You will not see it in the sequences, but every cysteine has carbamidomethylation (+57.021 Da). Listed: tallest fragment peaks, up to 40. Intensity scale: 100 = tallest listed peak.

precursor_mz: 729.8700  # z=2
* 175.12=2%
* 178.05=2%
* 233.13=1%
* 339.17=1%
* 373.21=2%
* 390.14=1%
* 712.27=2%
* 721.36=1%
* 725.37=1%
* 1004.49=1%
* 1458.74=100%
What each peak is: 175.12 (y1 +R), 339.17 (b3 +(-17.03)-QLN), 1004.49 (y8-NH3), 721.36 (precursor-NH3(2+)), 1458.74 (precursor)
Assignment: (-17.03)-QLNVFEGERVER, uncertain

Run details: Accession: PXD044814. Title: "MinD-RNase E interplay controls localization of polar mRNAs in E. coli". The specimen is from Escherichia coli. Conditions of this sample: strain: chi1488 (minicell-producing); material: minicells (cell poles); extract: anti-GFP pull-down of MS2-GFP-bound RNA, on-bead tryptic digest. Proteins were subjected to digestion with trypsin. Acquisition instrument: Q Exactive Plus. Processing: isotope clusters collapsed and converted to charge 1; other peaks left as measured.